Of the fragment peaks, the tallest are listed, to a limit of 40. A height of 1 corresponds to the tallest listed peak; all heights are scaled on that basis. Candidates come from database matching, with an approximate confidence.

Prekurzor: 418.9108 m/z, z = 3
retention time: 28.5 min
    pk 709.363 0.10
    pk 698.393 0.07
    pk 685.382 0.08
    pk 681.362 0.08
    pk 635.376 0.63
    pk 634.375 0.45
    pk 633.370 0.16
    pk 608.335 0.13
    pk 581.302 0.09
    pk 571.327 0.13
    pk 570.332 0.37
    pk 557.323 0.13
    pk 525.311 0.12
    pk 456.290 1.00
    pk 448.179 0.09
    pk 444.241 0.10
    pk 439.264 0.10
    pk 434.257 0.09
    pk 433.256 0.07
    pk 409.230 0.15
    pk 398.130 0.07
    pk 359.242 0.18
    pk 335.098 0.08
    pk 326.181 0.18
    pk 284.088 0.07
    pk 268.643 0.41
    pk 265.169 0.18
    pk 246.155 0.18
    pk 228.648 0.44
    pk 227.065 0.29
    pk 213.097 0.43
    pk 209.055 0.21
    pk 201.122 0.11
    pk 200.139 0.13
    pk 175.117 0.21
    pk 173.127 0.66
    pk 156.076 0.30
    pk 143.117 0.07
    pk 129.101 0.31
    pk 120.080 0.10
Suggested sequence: IKDSIQNPLAR
Posterior probability: 0.99
Also possible: n/a
Mods: none
Molecular formula: C54H95N17O17
Precursor error: +1.1 ppm
Intensity explained: 34%
Bonds covered: 7 of 10
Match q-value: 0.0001
Source protein: Thioredoxin domain-containing protein (txdc-12.1, Q9NA78)
Location: 21-31
Taxon: Caenorhabditis elegans
Measured neutral mass: 1253.711 Da
Residues whose order the peaks leave open: I1-S4
Ions assigned: y4 (456.290), y4²⁺ (228.648), y5 (570.332), y1 (175.117), y3 (359.242), y2 (246.155), b5 (557.323), y4-NH3 (439.264), b4 (444.241), b6 (685.382), y6-NH3 (681.362), y6 (698.393)

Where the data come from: Sample source (organism): Caenorhabditis elegans. Conditions of this sample: material: embryos; treatment: heat stress (26 °C); extract: GFP-Trap immunoprecipitation. The protease used was trypsin. The instrument was Orbitrap Exploris 480, and the fragmentation method was HCD.